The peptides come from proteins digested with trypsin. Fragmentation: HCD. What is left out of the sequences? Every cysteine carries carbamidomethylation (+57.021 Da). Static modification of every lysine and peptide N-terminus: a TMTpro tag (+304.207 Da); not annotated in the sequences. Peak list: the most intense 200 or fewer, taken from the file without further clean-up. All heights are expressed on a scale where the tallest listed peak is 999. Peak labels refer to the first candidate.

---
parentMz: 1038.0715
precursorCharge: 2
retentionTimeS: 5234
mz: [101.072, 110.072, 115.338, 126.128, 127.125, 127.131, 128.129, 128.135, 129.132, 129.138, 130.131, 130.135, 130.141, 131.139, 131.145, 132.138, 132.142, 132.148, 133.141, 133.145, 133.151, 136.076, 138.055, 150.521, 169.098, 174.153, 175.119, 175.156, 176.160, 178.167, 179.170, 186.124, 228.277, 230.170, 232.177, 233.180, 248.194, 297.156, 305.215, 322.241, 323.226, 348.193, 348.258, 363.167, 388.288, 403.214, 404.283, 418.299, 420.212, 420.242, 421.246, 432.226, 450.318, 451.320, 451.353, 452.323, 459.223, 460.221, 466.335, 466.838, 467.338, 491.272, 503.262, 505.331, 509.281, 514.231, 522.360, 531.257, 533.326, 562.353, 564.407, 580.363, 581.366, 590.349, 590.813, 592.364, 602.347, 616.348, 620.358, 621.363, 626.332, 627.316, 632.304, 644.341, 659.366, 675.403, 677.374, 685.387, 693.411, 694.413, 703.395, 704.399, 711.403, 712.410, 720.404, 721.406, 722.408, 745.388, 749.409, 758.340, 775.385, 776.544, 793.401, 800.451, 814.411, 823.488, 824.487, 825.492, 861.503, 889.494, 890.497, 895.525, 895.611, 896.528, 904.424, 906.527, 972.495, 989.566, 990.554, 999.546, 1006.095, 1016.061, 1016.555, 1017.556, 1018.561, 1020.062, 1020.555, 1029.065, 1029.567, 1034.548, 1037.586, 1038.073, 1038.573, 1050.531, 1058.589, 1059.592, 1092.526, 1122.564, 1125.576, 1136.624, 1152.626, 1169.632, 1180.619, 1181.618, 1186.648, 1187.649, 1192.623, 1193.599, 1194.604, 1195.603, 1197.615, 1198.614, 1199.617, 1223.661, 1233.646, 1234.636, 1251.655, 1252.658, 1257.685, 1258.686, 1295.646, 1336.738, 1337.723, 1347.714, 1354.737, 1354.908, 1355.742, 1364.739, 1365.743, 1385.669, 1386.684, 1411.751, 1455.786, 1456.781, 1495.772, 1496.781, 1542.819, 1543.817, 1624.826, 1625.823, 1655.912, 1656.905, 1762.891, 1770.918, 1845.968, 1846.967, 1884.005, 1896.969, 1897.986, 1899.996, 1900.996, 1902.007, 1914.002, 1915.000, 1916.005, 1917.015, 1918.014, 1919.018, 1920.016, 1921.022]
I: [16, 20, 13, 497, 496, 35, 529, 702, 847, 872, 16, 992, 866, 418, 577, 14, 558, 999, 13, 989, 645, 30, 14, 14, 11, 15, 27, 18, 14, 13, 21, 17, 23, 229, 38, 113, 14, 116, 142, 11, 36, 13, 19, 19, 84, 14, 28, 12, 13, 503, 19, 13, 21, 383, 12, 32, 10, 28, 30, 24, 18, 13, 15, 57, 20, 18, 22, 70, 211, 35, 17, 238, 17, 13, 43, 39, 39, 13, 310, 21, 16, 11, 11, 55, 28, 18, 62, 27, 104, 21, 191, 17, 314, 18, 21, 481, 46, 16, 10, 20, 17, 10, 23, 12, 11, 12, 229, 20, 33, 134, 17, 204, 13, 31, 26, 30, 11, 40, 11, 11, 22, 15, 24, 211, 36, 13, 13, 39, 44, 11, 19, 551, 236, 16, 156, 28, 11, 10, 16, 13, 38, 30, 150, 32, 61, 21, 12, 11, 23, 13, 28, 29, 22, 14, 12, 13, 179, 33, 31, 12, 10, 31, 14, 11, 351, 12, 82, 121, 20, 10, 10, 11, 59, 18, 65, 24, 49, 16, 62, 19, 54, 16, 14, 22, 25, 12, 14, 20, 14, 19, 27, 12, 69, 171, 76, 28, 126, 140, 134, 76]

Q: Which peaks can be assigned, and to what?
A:
  451.320 y1 +K
  580.363 y2 +E
  711.403 y3 +M
  824.487 y4 +L
  895.525 y5 +A
  1058.589 y6 +Y
  1186.648 y7 +Q
  1257.685 y8 +A
  1354.737 y9 +P
  1455.786 y10 +T
  1542.819 y11 +S
  1655.912 y12 +L
  420.242 b1 +D
  533.326 b2 +L
  620.358 b3 +S
  721.406 b4 +T
  889.494 b6 +PA
  1017.556 b7 +Q
  1180.619 b8 +Y
  1251.655 b9 +A
  1364.739 b10 +L
  1495.772 b11 +M
  1624.826 b12 +E
  562.353 y2-H2O
  1336.738 y9-H2O
  1337.723 y9-NH3
  602.347 b3-H2O
  703.395 b4-H2O
  800.451 b5-H2O
  999.546 b7-H2O
  1233.646 b9-H2O
  1234.636 b9-NH3
  1347.714 b10-NH3
  505.331 a2
  592.364 a3
  693.411 a4
  861.503 a6
  989.566 a7
  1152.626 a8
  1223.661 a9
  1029.065 prec-H2O^2
  1038.073 prec^2
  169.098 internal PA
  297.156 internal PAQ
  348.193 internal YAL
  363.167 internal AQY
  460.221 internal PAQY
  531.257 internal PAQYA
  644.341 internal PAQYAL
  101.072 immonium Q
  136.076 immonium Y
  305.215 cleaved tag
  126.128 tag reporter
  127.125 tag reporter
  127.131 tag reporter
  128.129 tag reporter
  128.135 tag reporter
  129.132 tag reporter
  129.138 tag reporter
  130.131 tag reporter
  130.135 tag reporter
  130.141 tag reporter
  131.139 tag reporter
  131.145 tag reporter
  132.138 tag reporter
  132.142 tag reporter
  132.148 tag reporter
  133.141 tag reporter
  133.145 tag reporter
  133.151 tag reporter
  421.246 b1 M+1
  452.323 y1 M+1
  581.366 y2 M+1
  621.363 b3 M+1
  694.413 a4 M+1
  704.399 b4-H2O M+1
  712.410 y3 M+1
  722.408 b4 M+1
  825.492 y4 M+1
  890.497 b6 M+1
  896.528 y5 M+1
  1018.561 b7 M+1
  1029.567 prec-H2O^2 M+1
  1038.573 prec^2 M+1
  1059.592 y6 M+1
  1181.618 b8 M+1
  1187.649 y7 M+1
  1252.658 b9 M+1
  1258.686 y8 M+1
  1355.742 y9 M+1
  1365.743 b10 M+1
  1456.781 y10 M+1
  1496.781 b11 M+1
  1543.817 y11 M+1
  1625.823 b12 M+1
  1656.905 y12 M+1

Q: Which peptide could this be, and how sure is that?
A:
- DLSTPAQYALMEK, 0.99

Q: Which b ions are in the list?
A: b1, b2, b3, b4, b6, b7, b8, b9, b10, b11 and b12.

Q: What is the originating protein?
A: Ras-related protein Rab-34 (RAB34, Q9BZG1, Homo sapiens), residues 169 to 181.

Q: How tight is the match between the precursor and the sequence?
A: The theoretical value, m/z 1038.0706, yields a relative error of +0.9 ppm.

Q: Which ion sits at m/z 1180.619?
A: Assignment for m/z 1180.619: b8, i.e. the first 8 residues (DLSTPAQY), charge 1+.